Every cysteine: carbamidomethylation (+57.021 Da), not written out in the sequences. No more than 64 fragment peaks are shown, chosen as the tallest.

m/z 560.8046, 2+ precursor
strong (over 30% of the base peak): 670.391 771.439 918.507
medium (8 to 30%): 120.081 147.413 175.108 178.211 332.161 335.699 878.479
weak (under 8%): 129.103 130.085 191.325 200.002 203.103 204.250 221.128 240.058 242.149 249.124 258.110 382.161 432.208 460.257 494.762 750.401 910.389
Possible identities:
#1 TTFTPISPTR [90%]
Mass error: +2.0 ppm
Cleavages seen: 4 of 9
Protein: GATOR complex protein MIOS isoform X1 (LOC113501837, A0A7E5WET2)
Precursor neutral mass: 1119.595 Da
Peak annotations: y6 at 670.391; y8 at 918.507; y7 at 771.439; y6++ at 335.699; b3-H2O at 332.161; F immonium at 120.081; a2 at 175.108; b2 at 203.103; int TF at 249.124; int TF-CO at 221.128; y4 at 460.257

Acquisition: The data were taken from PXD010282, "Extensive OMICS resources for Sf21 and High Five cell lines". Species listed for the study: Spodoptera frugiperda and Trichoplusia ni. Conditions of this sample: strain: High Five; material: cells; extract: tryptic peptides, high pH reversed-phase prefractionated; method: MaxQuant Andromeda peak list, HCD FTMS. Enzymatic digestion was performed using trypsin. Fragment peaks have been charge-reduced to 1+ wherever their charge could be determined.